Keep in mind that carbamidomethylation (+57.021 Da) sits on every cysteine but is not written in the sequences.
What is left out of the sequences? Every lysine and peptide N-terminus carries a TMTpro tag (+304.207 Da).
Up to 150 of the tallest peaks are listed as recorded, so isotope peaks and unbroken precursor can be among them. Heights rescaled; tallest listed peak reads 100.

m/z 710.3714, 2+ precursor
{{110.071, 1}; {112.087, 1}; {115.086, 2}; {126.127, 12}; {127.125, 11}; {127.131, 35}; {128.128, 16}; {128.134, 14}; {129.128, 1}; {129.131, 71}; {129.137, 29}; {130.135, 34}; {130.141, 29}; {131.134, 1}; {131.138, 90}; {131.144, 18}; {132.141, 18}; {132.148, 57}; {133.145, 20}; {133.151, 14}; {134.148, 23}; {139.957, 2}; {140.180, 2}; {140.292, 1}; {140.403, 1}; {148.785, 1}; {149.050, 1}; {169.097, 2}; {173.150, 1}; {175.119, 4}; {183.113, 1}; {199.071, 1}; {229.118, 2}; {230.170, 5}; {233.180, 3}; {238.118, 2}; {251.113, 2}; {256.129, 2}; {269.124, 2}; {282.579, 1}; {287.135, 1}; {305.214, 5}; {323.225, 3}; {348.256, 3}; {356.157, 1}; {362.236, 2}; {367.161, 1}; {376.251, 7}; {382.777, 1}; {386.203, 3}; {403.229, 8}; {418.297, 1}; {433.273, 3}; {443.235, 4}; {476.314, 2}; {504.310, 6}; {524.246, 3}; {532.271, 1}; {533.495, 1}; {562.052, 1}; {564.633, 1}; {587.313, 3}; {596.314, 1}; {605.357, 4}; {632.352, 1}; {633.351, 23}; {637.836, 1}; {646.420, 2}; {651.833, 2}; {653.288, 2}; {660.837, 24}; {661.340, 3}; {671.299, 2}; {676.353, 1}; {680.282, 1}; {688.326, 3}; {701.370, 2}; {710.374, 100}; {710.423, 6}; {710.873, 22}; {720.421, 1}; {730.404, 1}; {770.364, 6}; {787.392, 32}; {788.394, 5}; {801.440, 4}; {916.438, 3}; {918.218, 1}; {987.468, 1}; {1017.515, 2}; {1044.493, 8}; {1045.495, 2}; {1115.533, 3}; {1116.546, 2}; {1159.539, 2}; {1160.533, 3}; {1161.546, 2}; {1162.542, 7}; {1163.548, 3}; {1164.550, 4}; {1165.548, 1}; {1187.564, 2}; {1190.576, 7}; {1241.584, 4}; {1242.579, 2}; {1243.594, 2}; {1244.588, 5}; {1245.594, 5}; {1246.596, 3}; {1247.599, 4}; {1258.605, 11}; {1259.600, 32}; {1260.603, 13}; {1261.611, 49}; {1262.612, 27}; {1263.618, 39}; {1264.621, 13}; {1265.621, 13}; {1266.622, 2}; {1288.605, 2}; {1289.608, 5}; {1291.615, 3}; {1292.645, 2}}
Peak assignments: immonium R-NH3 = 112.087, reporter = 126.127, reporter = 127.125, reporter = 127.131, reporter = 128.128, reporter = 128.134, reporter = 129.128, reporter = 129.131, reporter = 129.137, reporter = 130.135, reporter = 130.141, reporter = 131.134, reporter = 131.138, reporter = 131.144, reporter = 132.141, reporter = 132.148, reporter = 133.145, reporter = 133.151, reporter = 134.148, y2-H2O = 229.118, internal PAS-H2O = 238.118, internal PAS = 256.129, whole tag = 305.214, a1 = 348.256, b1 = 376.251, y3-NH3 = 386.203, y3 = 403.229, b2 = 433.273, a3 = 476.314, b3 = 504.310, y4 = 532.271, b9^2 = 587.313, a4 = 605.357, b4 = 633.351, b10^2 = 651.833, precursor-H2O^2 = 701.370, precursor^2 = 710.374, precursor^2 iso1 = 710.873, b5 = 730.404, y7-NH3 = 770.364, y7 = 787.392, y7 iso1 = 788.394, b6 = 801.440, y8 = 916.438, y9 = 987.468, b8 = 1017.515, y10 = 1044.493, y10 iso1 = 1045.495
Possible identities:
#1 AGAEPASEREV, 0.99
Modified residues: only the fixed ones; Molecular formula: C53[13C]7H99N15[15N]2O22; Theoretical neutral mass: 1418.7326 Da; Explained intensity: 67%; Backbone bonds with an ion: 10 of 10; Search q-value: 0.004; Order not fixed by the main ion series: none

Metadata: Species sampled: Homo sapiens. The proteins were cleaved with trypsin. The fragmentation method was HCD, and the measurements were made on Orbitrap Exploris 480.